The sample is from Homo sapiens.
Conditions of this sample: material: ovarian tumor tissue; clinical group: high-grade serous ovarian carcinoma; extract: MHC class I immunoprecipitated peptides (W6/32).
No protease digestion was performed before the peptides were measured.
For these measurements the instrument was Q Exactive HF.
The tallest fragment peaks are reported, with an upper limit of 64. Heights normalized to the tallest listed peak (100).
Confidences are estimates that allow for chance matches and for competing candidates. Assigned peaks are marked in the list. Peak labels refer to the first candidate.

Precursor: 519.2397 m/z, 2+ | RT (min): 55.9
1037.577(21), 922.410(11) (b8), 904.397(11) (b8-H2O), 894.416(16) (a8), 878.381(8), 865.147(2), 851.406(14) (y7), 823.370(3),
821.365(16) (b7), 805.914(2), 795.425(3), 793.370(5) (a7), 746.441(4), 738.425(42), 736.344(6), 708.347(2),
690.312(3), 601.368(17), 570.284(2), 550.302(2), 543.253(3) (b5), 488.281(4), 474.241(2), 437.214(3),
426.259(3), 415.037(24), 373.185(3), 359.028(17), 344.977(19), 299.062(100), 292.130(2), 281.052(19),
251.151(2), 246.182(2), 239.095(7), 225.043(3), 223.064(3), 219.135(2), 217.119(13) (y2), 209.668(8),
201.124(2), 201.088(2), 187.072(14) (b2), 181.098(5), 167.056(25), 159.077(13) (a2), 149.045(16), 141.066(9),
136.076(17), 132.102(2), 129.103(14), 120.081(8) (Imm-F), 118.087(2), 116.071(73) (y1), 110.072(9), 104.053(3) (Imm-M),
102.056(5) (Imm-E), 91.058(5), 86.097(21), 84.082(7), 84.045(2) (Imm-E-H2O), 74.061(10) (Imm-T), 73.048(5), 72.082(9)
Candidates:
1. GEAERFMTP, probability 0.99
Molecular formula: C44H68N12O15S | Error: +0.1 ppm | Share of listed intensity explained: 31% | Bonds covered: 4 of 8